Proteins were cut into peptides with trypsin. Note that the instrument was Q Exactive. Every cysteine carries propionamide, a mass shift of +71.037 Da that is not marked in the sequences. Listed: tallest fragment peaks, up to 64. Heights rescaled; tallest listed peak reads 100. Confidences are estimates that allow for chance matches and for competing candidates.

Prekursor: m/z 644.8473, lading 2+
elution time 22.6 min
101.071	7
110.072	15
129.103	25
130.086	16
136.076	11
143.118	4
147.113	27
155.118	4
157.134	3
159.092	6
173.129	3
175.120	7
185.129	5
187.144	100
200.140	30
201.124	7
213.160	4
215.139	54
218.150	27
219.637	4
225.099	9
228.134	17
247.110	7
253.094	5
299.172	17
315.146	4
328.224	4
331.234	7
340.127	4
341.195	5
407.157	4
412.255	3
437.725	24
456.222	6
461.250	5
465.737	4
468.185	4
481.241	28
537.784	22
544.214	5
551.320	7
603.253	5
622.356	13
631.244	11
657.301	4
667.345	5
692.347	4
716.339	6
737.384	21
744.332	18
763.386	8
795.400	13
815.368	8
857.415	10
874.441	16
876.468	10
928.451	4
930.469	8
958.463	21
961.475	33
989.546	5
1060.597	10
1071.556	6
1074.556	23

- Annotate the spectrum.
  a2 = 187.144; b2 = 215.139; y9 = 961.475; y2-H2O = 200.140; y9++ = 481.241; y1 = 147.113; y2 = 218.150; y1-H2O = 129.103; y8++ = 437.725; y10 = 1074.556; y10++ = 537.784; y7 = 737.384; b9 = 958.463; y8 = 874.441; y1-NH3 = 130.086; immonium H = 110.072; y6 = 622.356; b8 = 795.400; immonium Y = 136.076; y8-NH3 = 857.415; internal SH = 225.099; a9 = 930.469; y2-NH3 = 201.124; y5 = 551.320; y3 = 331.234; b10 = 1071.556; b6 = 667.345; internal HD = 253.094; internal IA = 185.129; b3 = 328.224; internal SHD = 340.127; internal DAGY = 407.157; internal IA-CO = 157.134

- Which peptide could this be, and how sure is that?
  TIISHDAGYIAK
Conf.: 99%